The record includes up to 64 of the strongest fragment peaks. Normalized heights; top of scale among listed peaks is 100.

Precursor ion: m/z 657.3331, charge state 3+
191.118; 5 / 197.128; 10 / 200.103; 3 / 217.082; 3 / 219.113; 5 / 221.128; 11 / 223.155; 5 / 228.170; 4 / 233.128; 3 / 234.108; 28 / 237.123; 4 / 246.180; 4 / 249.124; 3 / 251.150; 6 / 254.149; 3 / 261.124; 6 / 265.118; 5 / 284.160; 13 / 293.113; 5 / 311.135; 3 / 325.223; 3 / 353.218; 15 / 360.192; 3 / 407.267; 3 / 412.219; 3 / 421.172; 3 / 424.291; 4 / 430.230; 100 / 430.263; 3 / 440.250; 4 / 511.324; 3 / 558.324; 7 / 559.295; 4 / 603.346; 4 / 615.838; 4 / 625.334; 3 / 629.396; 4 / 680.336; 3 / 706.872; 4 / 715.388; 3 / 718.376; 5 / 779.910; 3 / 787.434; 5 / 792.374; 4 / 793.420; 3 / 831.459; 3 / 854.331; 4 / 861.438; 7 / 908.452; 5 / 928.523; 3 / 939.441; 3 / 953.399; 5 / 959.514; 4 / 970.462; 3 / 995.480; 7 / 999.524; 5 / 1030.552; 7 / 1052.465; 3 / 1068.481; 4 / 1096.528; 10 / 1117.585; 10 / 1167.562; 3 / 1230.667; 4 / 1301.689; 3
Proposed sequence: FTYEQALSAQIDKAQEK
Reliability: 0.99
Formula: C87H136N22O30
Calculated mass: 1968.9793 Da
Precursor mass error: -0.9 ppm
Intensity explained: 18%
Bond coverage: 10 of 16
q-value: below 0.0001
Organism: Chlorobaculum tepidum
Marked peaks:
191.118; 5 (none) / 197.128; 10 (none) / 200.103; 3 (none) / 217.082; 3 (none) / 219.113; 5 (none) / 221.128; 11 (a2) / 223.155; 5 (none) / 228.170; 4 (none) / 233.128; 3 (none) / 234.108; 28 (none) / 237.123; 4 (none) / 246.180; 4 (none) / 249.124; 3 (b2) / 251.150; 6 (none) / 254.149; 3 (none) / 261.124; 6 (none) / 265.118; 5 (none) / 284.160; 13 (none) / 293.113; 5 (none) / 311.135; 3 (none) / 325.223; 3 (none) / 353.218; 15 (none) / 360.192; 3 (none) / 407.267; 3 (none) / 412.219; 3 (none) / 421.172; 3 (none) / 424.291; 4 (none) / 430.230; 100 (none) / 430.263; 3 (none) / 440.250; 4 (none) / 511.324; 3 (none) / 558.324; 7 (none) / 559.295; 4 (y10^2) / 603.346; 4 (y5) / 615.838; 4 (y11^2) / 625.334; 3 (none) / 629.396; 4 (none) / 680.336; 3 (none) / 706.872; 4 (y13-NH3^2) / 715.388; 3 (y13^2) / 718.376; 5 (y6) / 779.910; 3 (y14^2) / 787.434; 5 (none) / 792.374; 4 (none) / 793.420; 3 (none) / 831.459; 3 (y7) / 854.331; 4 (none) / 861.438; 7 (y15^2) / 908.452; 5 (none) / 928.523; 3 (none) / 939.441; 3 (none) / 953.399; 5 (none) / 959.514; 4 (y8) / 970.462; 3 (none) / 995.480; 7 (none) / 999.524; 5 (none) / 1030.552; 7 (y9) / 1052.465; 3 (none) / 1068.481; 4 (none) / 1096.528; 10 (none) / 1117.585; 10 (y10) / 1167.562; 3 (none) / 1230.667; 4 (y11) / 1301.689; 3 (none)
Probable co-eluting peptide: FATSDLNDLYR [z=2] - 219.113 b2, 680.336 y5, 793.420 y6, 908.452 y7, 995.480 y8, 1096.528 y9, 1167.562 y10

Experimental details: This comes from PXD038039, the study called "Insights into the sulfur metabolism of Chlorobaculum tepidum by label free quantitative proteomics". Taxon: Chlorobaculum tepidum TLS. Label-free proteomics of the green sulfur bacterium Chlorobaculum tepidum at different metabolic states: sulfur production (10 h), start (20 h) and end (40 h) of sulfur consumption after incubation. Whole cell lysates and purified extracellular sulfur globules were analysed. Enzyme used for proteolysis: trypsin. The spectra were recorded with HCD fragmentation.